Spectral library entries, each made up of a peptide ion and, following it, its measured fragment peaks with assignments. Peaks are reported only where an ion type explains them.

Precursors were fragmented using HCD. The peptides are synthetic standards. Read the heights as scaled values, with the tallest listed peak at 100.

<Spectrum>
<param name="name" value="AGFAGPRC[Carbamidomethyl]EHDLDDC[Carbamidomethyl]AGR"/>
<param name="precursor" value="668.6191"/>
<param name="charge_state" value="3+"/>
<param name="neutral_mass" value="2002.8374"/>
<productMz>110.071 120.081 175.118 276.134 463.208 529.717 542.241 576.909 578.233 599.755 625.932 644.940 656.299 662.614 693.261 713.812 771.323 800.834 806.342 820.827 829.342 856.354 864.860 865.361 921.371 938.394 946.415 966.904</productMz>
<int>13 51 18 32 36 22 44 31 38 100 46 35 38 78 61 32 35 30 65 23 86 11 58 68 65 16 31 15</int>
<assignment>"H immonium" "F immonium" "y1" "b3" "y4" "y9²⁺" "b10²⁺" "y15³⁺" "y5" "b11²⁺" "y16³⁺" "y17³⁺" "b12²⁺" "precursor-H2O³⁺" "y6" "b13²⁺" "b14²⁺" "y13²⁺" "y7" "y14-NH3²⁺" "y14²⁺" "y15-NH3²⁺" "y15²⁺" "y15²⁺ M+1" "y8" "y16²⁺" "b9" "y17²⁺"</assignment>
</Spectrum>
Assignment confidence: confident, 99%

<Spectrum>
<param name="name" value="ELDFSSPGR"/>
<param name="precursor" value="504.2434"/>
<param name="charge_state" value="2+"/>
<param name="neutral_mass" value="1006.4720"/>
<productMz>120.081 175.119 215.139 225.123 235.108 263.103 312.166 329.193 340.150 399.197 416.225 650.326 765.353</productMz>
<int>95 19 100 38 38 7 49 57 26 7 58 74 83</int>
<assignment>"F immonium" "y1" "a2" "b2-H2O" "internal FS" "internal DF" "y3-NH3" "y3" "b3-H2O" "y4-NH3" "y4" "y6" "y7"</assignment>
</Spectrum>
Assignment confidence: confident, 99%

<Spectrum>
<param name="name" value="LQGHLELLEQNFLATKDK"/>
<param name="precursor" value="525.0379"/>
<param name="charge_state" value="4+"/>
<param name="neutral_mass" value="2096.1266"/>
<productMz>120.081 242.150 396.224 491.282 517.288 520.538 520.784 521.034 532.790 562.319 581.317 597.311 619.335 638.337 653.851 662.020 675.404 710.396 711.874 791.439</productMz>
<int>38 19 12 16 18 18 87 100 16 64 25 34 99 64 23 71 50 25 21 19</int>
<assignment>"F immonium" "b2" "b7²⁺" "y4" "b9²⁺" "precursor-H2O⁴⁺" "precursor-NH3⁴⁺" "precursor-NH3⁴⁺ M+1" "y9²⁺" "y5" "b10²⁺" "y10²⁺" "y16³⁺" "b11²⁺" "y11²⁺" "y17³⁺" "y6" "y12²⁺" "b12²⁺" "b7"</assignment>
</Spectrum>
Assignment confidence: confident, 99%

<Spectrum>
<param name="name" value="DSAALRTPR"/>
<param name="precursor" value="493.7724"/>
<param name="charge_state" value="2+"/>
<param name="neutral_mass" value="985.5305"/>
<productMz>112.087 131.082 159.077 175.072 175.119 185.056 203.066 230.114 255.145 256.093 272.172 274.103 345.141 348.711 357.225 373.220 384.230 392.743 427.253 427.749 436.259 484.768 485.264 512.294 614.326 625.379 696.416 715.376 767.453</productMz>
<int>2 1 2 6 6 5 7 2 3 12 5 9 7 2 2 6 2 3 3 2 100 17 18 11 3 14 15 3 6</int>
<assignment>"R-NH3 immonium" "internal SA-CO" "internal SA" "a2" "y1" "b2-H2O" "b2" "internal SAA" "y2-NH3" "b3-H2O" "y2" "b3" "b4" "y6-NH3²⁺" "y6²⁺" "y3" "y7-NH3²⁺" "y7²⁺" "y8-H2O²⁺" "y8-NH3²⁺" "y8²⁺" "precursor-H2O²⁺" "precursor-NH3²⁺" "y4-NH3" "b6" "y5-NH3" "y6-NH3" "b7" "y7-NH3"</assignment>
</Spectrum>
Assignment confidence: confident, 99%

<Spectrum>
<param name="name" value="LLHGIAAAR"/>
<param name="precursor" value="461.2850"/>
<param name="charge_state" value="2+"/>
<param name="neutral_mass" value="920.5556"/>
<productMz>110.071 112.087 158.093 167.093 171.113 175.119 195.088 199.180 223.156 229.130 242.150 246.156 251.150 300.166 308.172 313.187 317.193 346.224 348.201 364.234 371.203 379.208 388.230 421.255 501.315 541.310 558.336 678.370 695.395</productMz>
<int>65 2 5 3 2 18 18 11 3 6 6 2 7 5 8 4 3 7 51 7 4 3 17 2 18 4 100 3 22</int>
<assignment>"H immonium" "R-NH3 immonium" "y1-NH3" "internal HG-CO" "internal GI" "y1" "internal HG" "a2" "internal LH-CO" "y2-NH3" "internal GIA" "y2" "internal LH" "y3-NH3" "internal LHG" "internal GIAA" "y3" "b3-H2O" "y7²⁺" "b3" "y4-NH3" "internal HGIA" "y4" "b4" "y5" "y6-NH3" "y6" "y7-NH3" "y7"</assignment>
</Spectrum>
Assignment confidence: confident, 99%

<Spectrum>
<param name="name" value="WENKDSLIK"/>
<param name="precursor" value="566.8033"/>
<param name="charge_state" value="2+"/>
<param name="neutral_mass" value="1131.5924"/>
<productMz>129.102 130.086 147.113 159.092 260.197 288.134 316.127 409.243 460.313 464.762 557.802 558.290 575.341 673.292 703.436 817.478 856.383 873.409 946.522 958.504 986.497</productMz>
<int>14 11 39 20 17 8 14 10 11 4 10 100 7 8 5 38 8 19 16 4 21</int>
<assignment>"y1-H2O" "y1-NH3" "y1" "W immonium" "y2" "a2" "b2" "y7²⁺" "y4" "y8-H2O²⁺" "precursor-H2O²⁺" "precursor-NH3²⁺" "y5" "b5" "y6" "y7" "b7-NH3" "b7" "y8" "a8" "b8"</assignment>
</Spectrum>
Assignment confidence: confident, 99%